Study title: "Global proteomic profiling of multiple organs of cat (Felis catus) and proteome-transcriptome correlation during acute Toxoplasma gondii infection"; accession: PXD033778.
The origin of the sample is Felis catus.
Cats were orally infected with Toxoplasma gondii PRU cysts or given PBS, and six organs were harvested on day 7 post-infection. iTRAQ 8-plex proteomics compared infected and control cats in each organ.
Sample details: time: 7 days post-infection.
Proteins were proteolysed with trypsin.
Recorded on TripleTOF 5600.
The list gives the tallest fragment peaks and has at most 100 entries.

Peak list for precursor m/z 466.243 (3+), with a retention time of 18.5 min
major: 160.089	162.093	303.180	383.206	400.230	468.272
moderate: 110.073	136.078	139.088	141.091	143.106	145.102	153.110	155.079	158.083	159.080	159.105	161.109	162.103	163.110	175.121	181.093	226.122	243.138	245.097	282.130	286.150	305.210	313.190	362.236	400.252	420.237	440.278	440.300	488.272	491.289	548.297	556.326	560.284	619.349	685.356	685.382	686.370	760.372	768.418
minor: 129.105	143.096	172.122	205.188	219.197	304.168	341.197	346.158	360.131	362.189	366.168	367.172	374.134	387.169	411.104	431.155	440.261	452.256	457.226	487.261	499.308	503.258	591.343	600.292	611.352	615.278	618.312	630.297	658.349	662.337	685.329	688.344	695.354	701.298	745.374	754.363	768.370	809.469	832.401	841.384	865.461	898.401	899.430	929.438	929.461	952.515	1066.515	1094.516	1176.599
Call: (itraq8)-YPM(ox)EGVPGAR - 0.99
PTMs: an iTRAQ 8-plex tag on the N-terminus and oxidation on M3
Intensity explained: 30%
Cleavages seen: 8 of 9
Protein match: C2 domain-containing protein (DYSF, A0ABI7XT33)
Location: 858-867
Precursor neutral mass: 1395.707 Da
Residues the ladder does not order: G8-A9
Marked peaks: 136.078: Imm-Y; 175.121: y1+; 226.122: internal PGA; 286.150: y3-NH3+; 303.180: y3+; 383.206: y4-NH3+; 400.230: y4+; 440.278: a1+; 468.272: b1+; 499.308: y5+; 556.326: y6+; 685.356: y7+; 832.401: y8+; 865.461: y9-CH4SO+; 929.461: y9+